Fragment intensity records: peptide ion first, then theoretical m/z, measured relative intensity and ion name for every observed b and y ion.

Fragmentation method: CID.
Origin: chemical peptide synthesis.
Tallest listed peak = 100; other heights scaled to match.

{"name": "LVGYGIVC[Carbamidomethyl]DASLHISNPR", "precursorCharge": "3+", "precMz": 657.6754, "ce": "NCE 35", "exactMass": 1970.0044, "data": [[213.160, 3, "b2"], [237.127, 1, "y4^2+"], [270.181, 2, "b3"], [272.172, 1, "y2"], [362.198, 1, "y6^2+"], [386.215, 1, "y3"], [418.741, 1, "y7^2+"], [433.245, 2, "b4"], [462.257, 3, "y8^2+"], [473.247, 2, "y4"], [490.266, 2, "b5"], [497.775, 3, "y9^2+"], [555.289, 2, "y10^2+"], [586.331, 2, "y5"], [603.350, 4, "b6"], [635.304, 10, "y11^2+"], [684.838, 22, "y12^2+"], [693.348, 1, "b13^2+"], [702.419, 2, "b7"], [723.390, 1, "y6"], [741.380, 6, "y13^2+"], [749.890, 1, "b14^2+"], [769.891, 34, "y14^2+"], [793.406, 1, "b15^2+"], [836.474, 4, "y7"], [850.427, 1, "b16^2+"], [851.422, 6, "y15^2+"], [879.933, 100, "y16^2+"], [898.954, 1, "b17^2+"], [923.506, 1, "y8"], [929.467, 3, "y17^2+"], [977.476, 1, "b9"], [994.543, 1, "y9"], [1048.513, 1, "b10"], [1109.570, 1, "y10"], [1135.545, 1, "b11"], [1248.629, 1, "b12"], [1269.600, 1, "y11"], [1368.669, 1, "y12"], [1385.688, 1, "b13"], [1585.804, 1, "b15"]]}

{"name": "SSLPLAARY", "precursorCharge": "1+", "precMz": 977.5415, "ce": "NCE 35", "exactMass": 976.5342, "data": [[288.155, 1, "b3"], [338.182, 3, "y2"], [385.208, 2, "b4"], [409.219, 4, "y3"], [480.257, 9, "y4"], [498.292, 3, "b5"], [569.329, 4, "b6"], [593.341, 2, "y5"], [640.366, 5, "b7"], [690.393, 22, "y6"], [796.468, 100, "b8"], [803.477, 8, "y7"], [890.509, 3, "y8"]]}

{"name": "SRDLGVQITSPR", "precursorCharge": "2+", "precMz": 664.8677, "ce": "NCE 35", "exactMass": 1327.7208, "data": [[244.140, 14, "b2"], [272.172, 18, "y2"], [314.674, 1, "b6^2+"], [351.201, 3, "y6^2+"], [359.167, 59, "b3"], [359.204, 59, "y3"], [378.704, 2, "b7^2+"], [429.246, 2, "y8^2+"], [435.246, 3, "b8^2+"], [460.251, 30, "y4"], [472.251, 10, "b4"], [485.769, 5, "b9^2+"], [485.788, 5, "y9^2+"], [529.273, 10, "b5"], [529.285, 10, "b10^2+"], [543.301, 6, "y10^2+"], [573.336, 31, "y5"], [621.352, 8, "y11^2+"], [628.341, 29, "b6"], [701.394, 55, "y6"], [756.400, 32, "b7"], [800.462, 22, "y7"], [857.484, 65, "y8"], [869.484, 29, "b8"], [970.532, 100, "b9"], [970.568, 100, "y9"], [1057.564, 38, "b10"], [1085.595, 66, "y10"], [1154.616, 7, "b11"]]}

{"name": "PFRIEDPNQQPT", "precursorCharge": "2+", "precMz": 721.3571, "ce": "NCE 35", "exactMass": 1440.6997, "data": [[217.118, 15, "y2"], [245.128, 1, "b2"], [345.177, 3, "y3"], [401.230, 6, "b3"], [428.222, 1, "b7^2+"], [473.235, 2, "y4"], [485.243, 2, "b8^2+"], [514.314, 3, "b4"], [549.272, 10, "b9^2+"], [587.278, 3, "y5"], [599.297, 8, "y10^2+"], [613.302, 100, "b10^2+"], [643.356, 24, "b5"], [661.828, 23, "b11^2+"], [684.331, 48, "y6"], [758.383, 68, "b6"], [799.358, 12, "y7"], [855.436, 13, "b7"], [928.401, 2, "y8"], [969.479, 9, "b8"], [1041.485, 3, "y9"], [1097.537, 20, "b9"], [1197.586, 2, "y10"], [1225.596, 83, "b10"], [1322.649, 1, "b11"], [1344.654, 1, "y11"]]}

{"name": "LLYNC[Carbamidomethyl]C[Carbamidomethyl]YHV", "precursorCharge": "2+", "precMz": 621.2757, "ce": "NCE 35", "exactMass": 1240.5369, "data": [[227.175, 19, "b2"], [255.145, 5, "y2"], [390.239, 7, "b3"], [418.208, 6, "y3"], [504.282, 26, "b4"], [508.192, 100, "y7^2+"], [562.736, 10, "b8^2+"], [564.734, 20, "y8^2+"], [578.239, 18, "y4"], [664.312, 3, "b5"], [738.270, 23, "y5"], [824.343, 2, "b6"], [852.313, 42, "y6"], [987.406, 2, "b7"], [1015.376, 79, "y7"], [1124.465, 1, "b8"], [1128.460, 2, "y8"]]}

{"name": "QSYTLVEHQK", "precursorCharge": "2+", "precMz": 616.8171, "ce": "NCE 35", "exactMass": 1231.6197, "data": [[216.098, 6, "b2"], [275.171, 22, "y2"], [379.161, 12, "b3"], [412.230, 39, "y3"], [427.740, 9, "y7^2+"], [479.735, 9, "b8^2+"], [480.209, 7, "b4"], [509.272, 21, "y8^2+"], [541.273, 100, "y4"], [543.764, 9, "b9^2+"], [552.788, 32, "y9^2+"], [593.293, 18, "b5"], [640.341, 89, "y5"], [692.361, 5, "b6"], [753.425, 54, "y6"], [821.404, 3, "b7"], [854.473, 46, "y7"], [958.463, 36, "b8"], [1017.536, 43, "y8"], [1086.521, 12, "b9"], [1104.568, 6, "y9"]]}

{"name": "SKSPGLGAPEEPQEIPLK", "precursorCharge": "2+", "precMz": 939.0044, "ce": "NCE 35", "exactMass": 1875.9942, "data": [[303.166, 1, "b3"], [357.250, 23, "y3"], [398.222, 1, "b9^2+"], [400.219, 1, "b4"], [457.241, 1, "b5"], [462.743, 1, "b10^2+"], [470.334, 9, "y4"], [527.264, 1, "b11^2+"], [570.325, 4, "b6"], [590.316, 2, "y10^2+"], [599.376, 1, "y5"], [625.835, 1, "y11^2+"], [627.346, 2, "b7"], [639.820, 3, "b13^2+"], [654.346, 1, "y12^2+"], [698.383, 20, "b8"], [704.341, 1, "b14^2+"], [727.435, 1, "y6"], [739.398, 2, "y14^2+"], [760.883, 1, "b15^2+"], [787.925, 90, "y15^2+"], [795.436, 1, "b9"], [809.410, 1, "b16^2+"], [824.488, 25, "y7"], [831.441, 26, "y16^2+"], [865.952, 3, "b17^2+"], [895.488, 2, "y17^2+"], [924.479, 4, "b10"], [953.530, 5, "y8"], [1053.521, 12, "b11"], [1082.573, 2, "y9"], [1150.574, 1, "b12"], [1179.626, 100, "y10"], [1250.663, 13, "y11"], [1278.632, 2, "b13"], [1307.684, 35, "y12"], [1407.675, 11, "b14"], [1420.768, 4, "y13"], [1477.790, 3, "y14"], [1520.759, 46, "b15"], [1574.842, 12, "y15"], [1617.812, 1, "b16"], [1661.875, 3, "y16"], [1730.896, 1, "b17"]]}

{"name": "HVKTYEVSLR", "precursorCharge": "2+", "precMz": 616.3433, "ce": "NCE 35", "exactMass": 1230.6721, "data": [[175.119, 1, "y1"], [237.135, 33, "b2"], [288.203, 1, "y2"], [302.177, 1, "y5^2+"], [315.174, 1, "b5^2+"], [365.230, 4, "b3"], [375.235, 3, "y3"], [429.229, 1, "b7^2+"], [434.232, 1, "y7^2+"], [466.277, 1, "b4"], [474.303, 10, "y4"], [498.280, 8, "y8^2+"], [529.287, 2, "b9^2+"], [547.814, 11, "y9^2+"], [603.346, 5, "y5"], [629.341, 2, "b5"], [758.383, 6, "b6"], [766.409, 12, "y6"], [857.452, 2, "b7"], [867.457, 38, "y7"], [944.484, 1, "b8"], [995.552, 100, "y8"], [1057.568, 2, "b9"], [1094.620, 7, "y9"]]}

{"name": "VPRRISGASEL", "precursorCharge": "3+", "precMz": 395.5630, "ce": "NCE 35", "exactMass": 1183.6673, "data": [[132.102, 5, "y1"], [177.118, 1, "b3^2+"], [197.128, 1, "b2"], [255.169, 1, "b4^2+"], [261.145, 1, "y2"], [348.177, 1, "y3"], [355.227, 1, "b6^2+"], [383.738, 8, "b7^2+"], [419.214, 2, "y4"], [419.256, 2, "b8^2+"], [462.772, 3, "b9^2+"], [476.235, 1, "y5"], [494.780, 1, "y9^2+"], [509.331, 1, "b4"], [527.294, 100, "b10^2+"], [543.307, 1, "y10^2+"], [563.267, 1, "y6"], [622.415, 1, "b5"], [676.351, 1, "y7"], [766.468, 1, "b7"], [924.537, 1, "b9"]]}

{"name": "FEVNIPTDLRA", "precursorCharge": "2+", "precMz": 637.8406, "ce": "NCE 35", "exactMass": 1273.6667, "data": [[246.156, 2, "y2"], [277.118, 14, "b2"], [288.161, 1, "y5^2+"], [359.240, 11, "y3"], [376.187, 5, "b3"], [393.229, 5, "y7^2+"], [450.251, 1, "y8^2+"], [474.267, 3, "y4"], [490.230, 5, "b4"], [499.785, 5, "y9^2+"], [564.306, 2, "y10^2+"], [575.315, 8, "y5"], [593.317, 19, "b10^2+"], [603.314, 43, "b5"], [672.367, 100, "y6"], [700.366, 1, "b6"], [785.452, 5, "y7"], [801.414, 1, "b7"], [899.495, 11, "y8"], [916.441, 5, "b8"], [998.563, 25, "y9"], [1029.525, 1, "b9"], [1127.605, 1, "y10"], [1185.626, 1, "b10"]]}

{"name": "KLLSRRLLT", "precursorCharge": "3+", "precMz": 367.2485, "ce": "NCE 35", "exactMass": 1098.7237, "data": [[120.066, 1, "y1"], [233.150, 1, "y2"], [242.186, 1, "b2"], [299.705, 1, "b5^2+"], [329.722, 1, "y5^2+"], [373.238, 1, "y6^2+"], [429.780, 34, "y7^2+"], [434.298, 1, "b7^2+"], [486.322, 100, "y8^2+"], [490.840, 1, "b8^2+"], [502.335, 1, "y4"]]}

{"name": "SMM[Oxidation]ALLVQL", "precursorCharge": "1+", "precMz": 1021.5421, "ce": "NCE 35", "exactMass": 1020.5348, "data": [[359.229, 1, "y3"], [366.115, 1, "b3"], [437.152, 1, "b4"], [472.313, 3, "y4"], [550.236, 9, "b5"], [585.397, 5, "y5"], [656.434, 3, "y6"], [663.320, 46, "b6"], [762.389, 100, "b7"], [803.470, 1, "y7"], [890.447, 49, "b8"], [934.510, 1, "y8"]]}

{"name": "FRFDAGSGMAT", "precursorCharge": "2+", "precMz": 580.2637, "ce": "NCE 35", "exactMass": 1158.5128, "data": [[191.103, 4, "y2"], [304.177, 4, "b2"], [319.158, 1, "b5^2+"], [322.143, 1, "y3"], [379.165, 1, "y4"], [391.185, 1, "b7^2+"], [451.245, 2, "b3"], [466.197, 2, "y5"], [485.216, 16, "b9^2+"], [506.729, 37, "y10^2+"], [520.735, 100, "b10^2+"], [523.218, 4, "y6"], [566.272, 5, "b4"], [594.255, 2, "y7"], [637.309, 7, "b5"], [694.331, 3, "b6"], [709.282, 2, "y8"], [781.363, 6, "b7"], [838.384, 6, "b8"], [856.351, 4, "y9"], [969.425, 29, "b9"], [1012.452, 1, "y10"], [1040.462, 13, "b10"]]}